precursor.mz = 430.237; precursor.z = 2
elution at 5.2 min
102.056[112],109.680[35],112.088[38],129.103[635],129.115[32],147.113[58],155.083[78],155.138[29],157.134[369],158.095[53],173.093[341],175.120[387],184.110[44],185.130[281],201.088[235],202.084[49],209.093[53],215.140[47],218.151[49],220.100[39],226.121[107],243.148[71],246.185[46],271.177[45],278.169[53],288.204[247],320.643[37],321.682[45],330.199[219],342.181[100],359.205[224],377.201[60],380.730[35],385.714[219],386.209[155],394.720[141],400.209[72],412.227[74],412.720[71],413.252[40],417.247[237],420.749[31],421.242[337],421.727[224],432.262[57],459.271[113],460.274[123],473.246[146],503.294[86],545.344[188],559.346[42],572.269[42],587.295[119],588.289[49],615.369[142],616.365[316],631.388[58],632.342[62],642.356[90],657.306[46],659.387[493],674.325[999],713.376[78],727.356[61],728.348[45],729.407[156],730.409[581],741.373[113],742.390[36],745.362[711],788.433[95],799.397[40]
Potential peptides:
1. AENKEIR - very strong, 99%
Modified residues: none; Chemical formula: C35H62N12O13; Monoisotopic mass: 858.4559 Da; Backbone bonds with an ion: 6 of 6; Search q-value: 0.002; Neutral mass: 858.459 Da; Order taken from the database: none
Interpreted peaks: y1 (175.120), y2 (288.204), y3 (417.247), y4 (545.344), y5 (659.387), y5 2+ (330.199), y6 (788.433), y6 2+ (394.720), b2 (201.088), b5 (572.269), y1-NH3 (158.095), y2-NH3 (271.177), y5-NH3 (642.356), y5-NH3 2+ (321.682), y6-H2O 2+ (385.714), y6-NH3 2+ (386.209), a2 (173.093), prec-NH3 2+ (421.727), immonium E (102.056), immonium R-NH3 (112.088), immonium R (129.115)

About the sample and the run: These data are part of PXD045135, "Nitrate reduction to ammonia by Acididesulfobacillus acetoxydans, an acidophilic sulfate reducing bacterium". Sample origin: Acididesulfobacillus acetoxydans. The sample: strain: DSM 29876; material: cells; medium: anoxic basal medium with glycerol and yeast extract; time: mid-exponential phase; treatment: nitrate as electron acceptor (20 mM nitrate). Digestion of the proteins employed trypsin. For these measurements the instrument was Orbitrap Exploris 480 and fragmentation was done by HCD.